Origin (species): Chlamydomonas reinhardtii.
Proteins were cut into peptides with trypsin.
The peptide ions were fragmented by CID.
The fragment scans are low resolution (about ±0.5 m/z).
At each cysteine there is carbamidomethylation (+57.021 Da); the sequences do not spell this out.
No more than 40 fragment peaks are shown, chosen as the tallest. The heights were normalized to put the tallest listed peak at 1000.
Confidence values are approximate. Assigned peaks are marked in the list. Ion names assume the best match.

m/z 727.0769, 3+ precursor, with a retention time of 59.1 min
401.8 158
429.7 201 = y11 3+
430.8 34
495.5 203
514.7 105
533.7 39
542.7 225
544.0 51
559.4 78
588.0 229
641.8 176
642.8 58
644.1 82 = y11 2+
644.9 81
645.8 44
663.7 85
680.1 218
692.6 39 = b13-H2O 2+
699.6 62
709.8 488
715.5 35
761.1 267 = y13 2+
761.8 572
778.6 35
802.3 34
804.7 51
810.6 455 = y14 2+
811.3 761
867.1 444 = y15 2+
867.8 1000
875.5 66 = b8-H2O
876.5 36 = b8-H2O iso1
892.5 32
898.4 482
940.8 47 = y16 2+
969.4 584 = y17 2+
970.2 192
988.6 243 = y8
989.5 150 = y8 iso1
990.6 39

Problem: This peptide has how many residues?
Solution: 19 residues long.

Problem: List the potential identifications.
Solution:
1) EIGFIVYALGKPLDQFLQK (very strong)

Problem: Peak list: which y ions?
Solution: y8, y11, y13, y14, y15, y16 and y17.

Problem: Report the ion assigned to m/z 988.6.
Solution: m/z 988.6, ion y8, the last 8 residues (PLDQFLQK), charge 1+.